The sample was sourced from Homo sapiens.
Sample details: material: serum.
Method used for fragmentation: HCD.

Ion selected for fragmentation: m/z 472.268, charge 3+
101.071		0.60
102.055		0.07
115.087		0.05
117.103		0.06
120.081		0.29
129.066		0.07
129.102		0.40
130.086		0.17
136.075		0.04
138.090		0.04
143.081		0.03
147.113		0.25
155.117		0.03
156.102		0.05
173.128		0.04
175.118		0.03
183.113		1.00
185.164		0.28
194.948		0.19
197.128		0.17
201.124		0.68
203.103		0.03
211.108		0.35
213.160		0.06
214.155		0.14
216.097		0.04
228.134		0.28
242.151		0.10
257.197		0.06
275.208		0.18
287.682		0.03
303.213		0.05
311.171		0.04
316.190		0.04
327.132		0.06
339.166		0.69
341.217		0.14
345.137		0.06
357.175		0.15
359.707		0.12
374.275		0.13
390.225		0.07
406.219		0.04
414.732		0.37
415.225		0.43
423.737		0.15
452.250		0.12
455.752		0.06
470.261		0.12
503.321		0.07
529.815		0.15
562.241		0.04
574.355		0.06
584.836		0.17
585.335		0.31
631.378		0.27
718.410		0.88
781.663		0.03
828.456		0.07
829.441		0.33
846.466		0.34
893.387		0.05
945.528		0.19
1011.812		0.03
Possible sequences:
* QVQ(+0.98)LVQSGAEVKK [75%]
* Q(+0.98)VQLVQSGAEVKK [25%]
Fragment annotation, assuming the first: 718.410 y7, 339.166 b3-H2O, 101.071 a1, 415.225 y8-NH3^2, 129.102 y1-H2O, 414.732 y8-H2O^2, 211.108 b2-NH3, 846.466 y8, 829.441 y8-NH3, 585.335 y11-H2O^2, 185.164 internal-LV-CO, 228.134 b2, 631.378 y6, 147.113 y1, 945.528 y9, 275.208 y2, 130.086 y1-NH3, 529.815 y10^2, 357.175 b3, 423.737 y8^2, 341.217 internal-LVQ, 374.275 y3, 452.250 b4-H2O, 470.261 b4, 359.707 y7^2, 828.456 y8-H2O, 129.066 internal-GA, 503.321 y4, 102.055 imm(E), 213.160 internal-LV, 257.197 y2-H2O, 574.355 y5, 216.097 internal-QS, 316.190 y6^2, 287.682 y5^2